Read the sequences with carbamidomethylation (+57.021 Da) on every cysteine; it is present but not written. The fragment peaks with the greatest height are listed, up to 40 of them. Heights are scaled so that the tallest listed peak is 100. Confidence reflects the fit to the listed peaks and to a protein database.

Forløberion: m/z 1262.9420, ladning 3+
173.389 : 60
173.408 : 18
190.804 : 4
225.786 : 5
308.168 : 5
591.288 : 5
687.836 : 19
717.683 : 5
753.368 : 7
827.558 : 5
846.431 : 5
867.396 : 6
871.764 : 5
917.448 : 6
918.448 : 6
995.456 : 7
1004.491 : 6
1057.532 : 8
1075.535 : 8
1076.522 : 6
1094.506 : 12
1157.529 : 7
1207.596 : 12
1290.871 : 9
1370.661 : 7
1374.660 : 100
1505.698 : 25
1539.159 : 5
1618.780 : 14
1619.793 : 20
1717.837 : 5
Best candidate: GLVISNMMASAPAYTAYAEQVLMPQMDQDALSEIK
Chance of being right: 60%
Could also be: anything else (40%)
Neutral mass: 3785.804 Da
Peak assignments:
  687.836 y12++
  846.431 b8
  917.448 b9
  918.448 b9 iso1
  1004.491 b10
  1057.532 b11-H2O
  1075.535 b11
  1374.660 y12
  1505.698 y13
  1618.780 y14
  1619.793 y14 iso1
  1717.837 y15

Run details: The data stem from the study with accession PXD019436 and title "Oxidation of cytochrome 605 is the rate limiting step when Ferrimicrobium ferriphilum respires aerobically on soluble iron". The sample was prepared from Ferrimicrobium acidiphilum DSM 19497. Sample conditions: run type: fraction series; strain: DSM 19497; material: cells; fraction: basic reverse phase fraction 03. Digest: trypsin. Instrument and fragmentation method: Orbitrap Fusion, HCD.